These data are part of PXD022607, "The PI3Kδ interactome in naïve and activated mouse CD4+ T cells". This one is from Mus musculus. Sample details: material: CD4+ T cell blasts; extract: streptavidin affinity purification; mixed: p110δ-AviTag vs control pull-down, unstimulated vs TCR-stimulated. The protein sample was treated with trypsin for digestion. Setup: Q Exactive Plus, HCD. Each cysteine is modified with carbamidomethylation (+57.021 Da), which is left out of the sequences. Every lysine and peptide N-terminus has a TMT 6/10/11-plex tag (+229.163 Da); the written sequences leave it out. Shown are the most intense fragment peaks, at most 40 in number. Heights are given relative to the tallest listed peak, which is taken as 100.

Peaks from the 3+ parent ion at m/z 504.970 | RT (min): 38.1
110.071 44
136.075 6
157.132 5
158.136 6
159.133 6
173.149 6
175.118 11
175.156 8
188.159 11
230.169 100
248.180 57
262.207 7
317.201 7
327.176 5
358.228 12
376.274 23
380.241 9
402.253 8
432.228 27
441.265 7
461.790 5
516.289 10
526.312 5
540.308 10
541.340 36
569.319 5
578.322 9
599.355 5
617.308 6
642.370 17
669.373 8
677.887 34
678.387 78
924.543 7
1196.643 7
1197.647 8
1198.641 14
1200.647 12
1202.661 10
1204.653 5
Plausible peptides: {"SDGQYKK": 0.95}
Modifications: only the fixed ones; Chemical formula: C59[13C]12H116N13[15N]3O19; Share of listed intensity explained: 32%; Cleavages seen: 4 of 6; Organism: Mus musculus
Ions assigned: 230.169 -> intact tag, 541.340 -> y5^2, 432.228 -> b2, 376.274 -> y1, 317.201 -> b1, 136.075 -> immonium Y, 617.308 -> b4, 569.319 -> b6^2